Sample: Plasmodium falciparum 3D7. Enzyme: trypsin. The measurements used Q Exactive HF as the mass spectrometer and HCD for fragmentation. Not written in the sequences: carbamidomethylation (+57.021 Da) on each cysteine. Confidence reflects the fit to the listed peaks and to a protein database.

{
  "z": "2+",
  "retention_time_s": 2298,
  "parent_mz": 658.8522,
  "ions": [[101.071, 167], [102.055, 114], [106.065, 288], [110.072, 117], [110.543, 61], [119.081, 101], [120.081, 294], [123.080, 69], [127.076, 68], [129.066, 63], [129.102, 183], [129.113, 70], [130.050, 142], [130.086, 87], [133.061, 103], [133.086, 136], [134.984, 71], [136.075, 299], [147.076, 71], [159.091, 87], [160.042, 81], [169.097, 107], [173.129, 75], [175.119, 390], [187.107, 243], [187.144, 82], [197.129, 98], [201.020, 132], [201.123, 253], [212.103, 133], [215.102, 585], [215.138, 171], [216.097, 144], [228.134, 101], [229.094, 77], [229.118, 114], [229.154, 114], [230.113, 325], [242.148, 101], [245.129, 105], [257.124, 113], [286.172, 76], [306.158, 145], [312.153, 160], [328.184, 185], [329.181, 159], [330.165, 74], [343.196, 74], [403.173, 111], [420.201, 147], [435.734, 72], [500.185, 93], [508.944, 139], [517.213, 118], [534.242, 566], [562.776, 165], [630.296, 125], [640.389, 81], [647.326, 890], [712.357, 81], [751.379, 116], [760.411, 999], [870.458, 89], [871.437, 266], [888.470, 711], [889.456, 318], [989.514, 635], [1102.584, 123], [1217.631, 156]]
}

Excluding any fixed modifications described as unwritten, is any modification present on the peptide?
Nope.

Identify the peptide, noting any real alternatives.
{"VDLTQLLNNMR": "99%"}

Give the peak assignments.
760.41 y6 | 647.33 y5 | 888.47 y7 | 989.51 y8 | 215.10 b2 | 534.24 y4 | 175.12 y1 | 230.11 TQ internal | 871.44 y7-NH3 | 201.12 DL-CO internal | 187.11 a2 | 328.18 b3 | 215.14 LT internal | 101.07 immonium Q | 312.15 DLT-H2O internal | 1217.63 y10 | 420.20 y3 | 306.16 y2 | 212.10 TQ-H2O internal | 630.30 y5-NH3 | 517.21 y4-NH3 | 229.12 DL internal | 403.17 y3-NH3 | 242.15 QL internal | 228.13 LN internal | 197.13 LT-H2O internal | 187.14 LT-CO internal | 229.09 NN internal | 330.17 DLT internal | 343.20 LTQ internal | 129.11 immonium R

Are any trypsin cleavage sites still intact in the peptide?
Missed cleavages: none.

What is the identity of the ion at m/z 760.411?
The annotation at m/z 760.411 is y6, which stands for the last 6 residues (LLNNMR), charge 1+.

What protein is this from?
Keratin, type I cytoskeletal 10 (KRT10, P13645, Homo sapiens), residues 312 to 322.